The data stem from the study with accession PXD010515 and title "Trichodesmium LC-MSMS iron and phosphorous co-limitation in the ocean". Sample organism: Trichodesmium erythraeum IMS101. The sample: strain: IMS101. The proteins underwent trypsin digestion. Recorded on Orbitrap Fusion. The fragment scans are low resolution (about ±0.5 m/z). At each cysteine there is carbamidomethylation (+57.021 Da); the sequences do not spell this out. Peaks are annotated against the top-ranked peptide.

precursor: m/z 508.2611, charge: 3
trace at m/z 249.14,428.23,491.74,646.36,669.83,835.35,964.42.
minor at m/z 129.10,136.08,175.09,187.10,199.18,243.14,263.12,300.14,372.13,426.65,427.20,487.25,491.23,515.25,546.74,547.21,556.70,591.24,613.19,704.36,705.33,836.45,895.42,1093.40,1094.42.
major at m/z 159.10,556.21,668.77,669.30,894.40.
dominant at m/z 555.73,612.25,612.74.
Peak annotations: imm. Y 136.08, a2+ 159.10, y1+ 175.09, b2+ 187.10, b3+ 300.14, y6++ 372.13, y10++ 612.25, y11++ 669.30
Putative peptide: GELPRDLSGM[Oxidation]YLR
Assignment confidence: good, 90%
Backbone bonds with an ion: 4 of 12 | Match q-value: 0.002 | Source protein: Carotenoid oxygenase (Tery_3794, Q10Y34) | Protein positions: 31-43 | Order not fixed by the main ion series: G1-E2, P4-L7, S8-L12